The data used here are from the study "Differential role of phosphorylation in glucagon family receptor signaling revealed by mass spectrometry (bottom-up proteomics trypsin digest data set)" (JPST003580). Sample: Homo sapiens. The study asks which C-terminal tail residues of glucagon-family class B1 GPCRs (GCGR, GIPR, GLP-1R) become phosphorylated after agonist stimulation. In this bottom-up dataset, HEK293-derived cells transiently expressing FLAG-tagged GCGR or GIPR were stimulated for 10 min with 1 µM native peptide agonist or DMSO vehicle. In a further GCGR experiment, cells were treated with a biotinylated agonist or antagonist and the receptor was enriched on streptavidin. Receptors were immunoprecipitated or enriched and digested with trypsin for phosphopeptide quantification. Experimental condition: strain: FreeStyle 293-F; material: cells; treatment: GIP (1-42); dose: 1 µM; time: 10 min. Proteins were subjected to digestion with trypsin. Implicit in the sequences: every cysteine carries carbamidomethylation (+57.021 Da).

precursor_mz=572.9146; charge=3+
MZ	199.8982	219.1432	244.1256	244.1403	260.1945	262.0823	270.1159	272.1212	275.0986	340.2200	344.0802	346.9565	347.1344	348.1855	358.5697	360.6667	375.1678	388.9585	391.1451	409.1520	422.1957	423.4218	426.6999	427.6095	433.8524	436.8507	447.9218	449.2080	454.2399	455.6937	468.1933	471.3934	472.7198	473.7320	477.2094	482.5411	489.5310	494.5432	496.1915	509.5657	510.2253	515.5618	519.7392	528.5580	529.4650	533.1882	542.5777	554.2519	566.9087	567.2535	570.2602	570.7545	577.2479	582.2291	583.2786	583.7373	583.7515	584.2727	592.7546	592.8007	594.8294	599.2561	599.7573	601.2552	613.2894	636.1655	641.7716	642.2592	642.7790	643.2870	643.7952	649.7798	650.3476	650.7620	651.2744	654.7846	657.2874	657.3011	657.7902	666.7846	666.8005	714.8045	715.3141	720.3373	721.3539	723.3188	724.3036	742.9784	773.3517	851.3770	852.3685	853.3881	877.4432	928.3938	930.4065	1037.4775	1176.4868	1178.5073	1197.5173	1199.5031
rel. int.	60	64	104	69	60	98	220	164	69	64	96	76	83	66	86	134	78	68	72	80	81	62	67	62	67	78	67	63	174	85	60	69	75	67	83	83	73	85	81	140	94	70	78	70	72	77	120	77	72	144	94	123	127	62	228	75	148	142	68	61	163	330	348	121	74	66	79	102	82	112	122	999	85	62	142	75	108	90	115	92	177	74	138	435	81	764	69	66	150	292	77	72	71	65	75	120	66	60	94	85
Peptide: GDVFTCSVMHEALHN - high
PTMs: only the fixed ones; Mass error: -10.2 ppm; Matched intensity: 41%; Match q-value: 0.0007; Neutral mass: 1715.722 Da; Cleavage: one end was not made by the enzyme; Stretches of unproven order: G1-V3, S7-V8, A12-L13, H14-N15
Peak labels: {"y2": 270.1159, "y4": 454.2399, "y5": 583.2786, "y6": 720.3373, "y7": 851.3770, "y9": 1037.4775, "y10": 1197.5173, "y10++": 599.2561, "y11++": 649.7798, "y12++": 723.3188, "y12+++": 482.5411, "b3": 272.1212, "y12-NH3++": 714.8045, "b13-H2O++": 715.3141, "a3": 244.1256, "precursor-H2O+++": 566.9087, "int. CSV": 347.1344, "int. FTC": 409.1520, "y10++ isotope": 599.7573}